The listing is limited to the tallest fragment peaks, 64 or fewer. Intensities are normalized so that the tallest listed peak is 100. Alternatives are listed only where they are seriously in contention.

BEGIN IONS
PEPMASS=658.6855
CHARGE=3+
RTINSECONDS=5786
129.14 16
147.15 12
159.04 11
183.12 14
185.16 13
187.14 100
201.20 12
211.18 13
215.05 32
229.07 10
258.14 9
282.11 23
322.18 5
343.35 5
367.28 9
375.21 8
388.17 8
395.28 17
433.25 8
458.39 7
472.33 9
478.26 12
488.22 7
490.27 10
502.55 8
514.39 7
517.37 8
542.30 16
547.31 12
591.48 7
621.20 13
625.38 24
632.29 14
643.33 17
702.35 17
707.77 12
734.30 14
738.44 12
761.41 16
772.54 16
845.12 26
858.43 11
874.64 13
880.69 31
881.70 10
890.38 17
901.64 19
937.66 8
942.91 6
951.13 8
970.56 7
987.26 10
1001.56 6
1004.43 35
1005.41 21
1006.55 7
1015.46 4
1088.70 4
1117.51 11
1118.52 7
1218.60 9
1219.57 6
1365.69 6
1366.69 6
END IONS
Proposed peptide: TIPLALFTINEEDELQK 99%
PTMs: none; Monoisotopic mass: 1973.0357 Da; Intensity explained: 45%; Bonds covered: 11 of 16; From protein: Microtubule-associated protein 7 (Map7, A0A1L1SUN4); Position in protein: 20-36
Fragment ions: y1 +K at 147.15; y3 +LQ at 388.17; y4 +E at 517.37; y5 +D at 632.29; y6 +E at 761.41; y7 +E at 890.38; y8 +N at 1004.43; y8²⁺ at 502.55; y9 +I at 1117.51; y10 +T at 1218.60; y11 +F at 1365.69; y15²⁺ at 880.69; b2 +TI at 215.05; b9 at 970.56; y2-NH3 at 258.14; b5-H2O at 478.26; b6-H2O at 591.48; b7-H2O at 738.44; a2 at 187.14; y8 iso1 at 1005.41; y9 iso1 at 1118.52; y10 iso1 at 1219.57; y11 iso1 at 1366.69

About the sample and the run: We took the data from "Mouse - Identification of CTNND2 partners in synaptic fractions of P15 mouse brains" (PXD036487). Sample origin: Mus musculus. Recorded for this sample: strain: Swiss; material: brain synaptic membrane fraction; time: postnatal day 15. Digestion of the proteins employed trypsin. Fragmentation: HCD; instrument: Orbitrap Fusion. Fragment m/z values are accurate only to about 0.5.